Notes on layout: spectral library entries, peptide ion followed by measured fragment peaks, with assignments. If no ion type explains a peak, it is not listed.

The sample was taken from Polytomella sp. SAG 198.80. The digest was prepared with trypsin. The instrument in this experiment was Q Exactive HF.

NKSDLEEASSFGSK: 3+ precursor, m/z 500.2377
> 102.06 : 135 immonium E
> 120.08 : 218 immonium F
> 129.10 : 542 y1-H2O
> 130.09 : 196 y1-NH3
> 147.11 : 230 y1
> 226.12 : 92 b2-NH3
> 234.14 : 81 y2
> 291.17 : 235 y3
> 292.13 : 79 internal SFG
> 298.14 : 116 y6-NH3²⁺
> 316.15 : 94 internal SDL
> 438.24 : 213 y4
> 445.20 : 295 b4
> 525.26 : 494 y5
> 558.29 : 360 b5
> 612.30 : 960 y6
> 683.34 : 999 y7
> 795.35 : 335 y8-NH3
> 812.38 : 437 y8
> 816.38 : 536 b7
Confidence: confident

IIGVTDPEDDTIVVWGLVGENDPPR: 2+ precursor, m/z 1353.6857
> 175.12 : 26 y1
> 199.18 : 25 a2
> 227.18 : 25 b2
> 258.14 : 12 internal GVT
> 284.20 : 64 b3
> 342.13 : 24 internal DPE
> 352.20 : 43 y3-NH3
> 369.22 : 616 y3
> 373.17 : 14 internal GVTD
> 457.16 : 78 internal DPED
> 558.20 : 50 internal PEDDT
> 671.29 : 63 internal PEDDTI
> 784.36 : 259 y7
> 883.43 : 110 y8
> 1053.53 : 632 y10
> 1239.61 : 999 y11
> 1338.67 : 839 y12
> 1437.75 : 756 y13
> 2108.01 : 722 y19
Confidence: confident

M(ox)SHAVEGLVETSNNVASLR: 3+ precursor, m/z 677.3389
> 175.12 : 89 y1
> 286.14 : 55 internal VEG
> 375.24 : 89 y3
> 446.27 : 267 y4
> 514.24 : 74 a5
> 542.24 : 162 b5
> 545.34 : 131 y5
> 659.39 : 241 y6
> 728.30 : 573 b7
> 773.43 : 408 y7
> 777.38 : 186 b8-CH4SO
> 813.39 : 341 a8
> 841.39 : 999 b8
> 860.46 : 561 y8
> 876.46 : 60 b9-CH4SO
> 940.46 : 307 b9
> 944.48 : 96 y9-NH3
> 961.51 : 682 y9
> 1090.54 : 614 y10
Confidence: confident